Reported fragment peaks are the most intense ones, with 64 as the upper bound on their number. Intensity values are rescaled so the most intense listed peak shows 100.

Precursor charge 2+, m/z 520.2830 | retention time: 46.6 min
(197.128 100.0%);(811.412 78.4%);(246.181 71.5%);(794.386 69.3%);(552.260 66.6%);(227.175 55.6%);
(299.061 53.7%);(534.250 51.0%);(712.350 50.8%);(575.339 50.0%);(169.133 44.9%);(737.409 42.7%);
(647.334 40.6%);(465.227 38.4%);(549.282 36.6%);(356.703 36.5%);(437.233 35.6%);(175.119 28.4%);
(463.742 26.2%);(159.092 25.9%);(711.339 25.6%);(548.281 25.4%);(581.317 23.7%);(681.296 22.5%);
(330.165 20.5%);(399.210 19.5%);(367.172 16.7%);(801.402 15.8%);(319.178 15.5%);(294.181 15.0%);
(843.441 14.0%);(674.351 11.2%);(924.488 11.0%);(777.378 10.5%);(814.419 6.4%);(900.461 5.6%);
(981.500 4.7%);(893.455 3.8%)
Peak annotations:
- y(2) +VK, 246.181
- y(5) +SIE, 575.339
- y(6)++ +H, 356.703
- y(7) +M, 843.441
- y(8) +G, 900.461
- b(2) +(+26)-LG, 197.128
- b(4) +MH, 465.227
- b(5) +S, 552.260
- b(7) +IE, 794.386
- b(8) +V, 893.455
- b(5)-H2O, 534.250
- b(6)-H2O, 647.334
- a(2), 169.133
- a(4), 437.233
- internal-SIE, 330.165
Likeliest peptide: (+26)-LGMHSIEVK [90%]
Precursor mass error: -1.7 ppm; Cleavages seen: 7 of 8; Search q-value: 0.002; Neutral mass: 1038.551 Da; Order not fixed by the main ion series: I6-E7

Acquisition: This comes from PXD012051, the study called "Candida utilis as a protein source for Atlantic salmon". Sample source (organism): Salmo salar. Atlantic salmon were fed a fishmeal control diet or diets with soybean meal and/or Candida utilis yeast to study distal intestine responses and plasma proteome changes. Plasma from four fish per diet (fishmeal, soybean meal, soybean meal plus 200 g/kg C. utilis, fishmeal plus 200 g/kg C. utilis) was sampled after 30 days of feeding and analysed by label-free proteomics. Sample details: material: blood plasma. The sample was digested using trypsin. Tandem mass spectra were obtained on Q Exactive.